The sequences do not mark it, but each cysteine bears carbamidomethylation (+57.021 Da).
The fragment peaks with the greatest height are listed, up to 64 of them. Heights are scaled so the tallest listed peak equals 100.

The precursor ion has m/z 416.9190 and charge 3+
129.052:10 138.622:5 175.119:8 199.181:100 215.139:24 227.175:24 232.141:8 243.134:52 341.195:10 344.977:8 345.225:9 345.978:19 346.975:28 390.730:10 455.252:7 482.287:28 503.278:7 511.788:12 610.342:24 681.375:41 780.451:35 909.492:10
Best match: LILEVAQHLGR
ID confidence: very strong
Other candidates: nothing close
Modifications: none
Formula: C56H97N17O15
Calculated mass: 1247.7350 Da
Precursor error: +0.1 ppm
Share of listed intensity explained: 85%
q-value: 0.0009
Observed mass: 1247.735 Da
Stretches of unproven order: none
Labelled peaks: 175.119 (y1+); 232.141 (y2+); 345.225 (y3+); 482.287 (y4+); 610.342 (y5+); 681.375 (y6+); 341.195 (y6++); 780.451 (y7+); 390.730 (y7++); 909.492 (y8+); 455.252 (y8++); 511.788 (y9++); 227.175 (b2+); 503.278 (y9-NH3++); 199.181 (a2+); 215.139 (internal LE-CO); 243.134 (internal LE)

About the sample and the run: Conditions of this sample: organism: Medusavirus; material: purified virus particles; extract: whole virion proteins, tryptic digest; genome: AP018495. Proteins were cut into peptides with trypsin. The measurements were made on Q Exactive Plus.